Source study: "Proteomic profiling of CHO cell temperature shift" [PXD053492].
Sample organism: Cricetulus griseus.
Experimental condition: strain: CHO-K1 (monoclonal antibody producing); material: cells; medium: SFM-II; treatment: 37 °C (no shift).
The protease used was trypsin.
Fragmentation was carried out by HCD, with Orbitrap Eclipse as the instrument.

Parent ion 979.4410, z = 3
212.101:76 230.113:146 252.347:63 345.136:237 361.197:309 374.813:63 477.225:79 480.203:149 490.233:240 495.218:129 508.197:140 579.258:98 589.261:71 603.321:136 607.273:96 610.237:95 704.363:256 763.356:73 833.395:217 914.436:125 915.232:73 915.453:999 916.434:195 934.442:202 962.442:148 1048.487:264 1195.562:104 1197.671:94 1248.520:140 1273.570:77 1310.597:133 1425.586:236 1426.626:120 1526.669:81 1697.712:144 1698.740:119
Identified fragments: y2 = 361.20, y3 = 490.23, y4 = 603.32, y5 = 704.36, y6 = 833.40, y7 = 934.44, y8 = 1048.49, y9 = 1195.56, y10 = 1310.60, y11 = 1425.59, y12 = 1526.67, y14 = 1697.71, b2 = 230.11, b3 = 345.14, b4 = 508.20, b5 = 607.27, b7 = 763.36, y7-H2O = 916.43, b2-H2O = 212.10, b5-H2O = 589.26, a4 = 480.20
Proposed sequence: TQDYVVGFTDLGNTDDFNTETLEWR
Confidence in the match: 99%
Other possibilities: none in contention
PTMs: none | Formula: C129H186N32O47 | Monoisotopic mass: 2935.3148 Da | Protein match: Thioredoxin domain-containing protein 9 (Txndc9, A0A9J7EVQ7) | Residues: 200-224 | Taxon: Cricetulus griseus | Neutral mass: 2935.301 Da | Residues whose order the peaks leave open: T1-Q2, V6-G7, F8-L11, G12-N13, W24-R25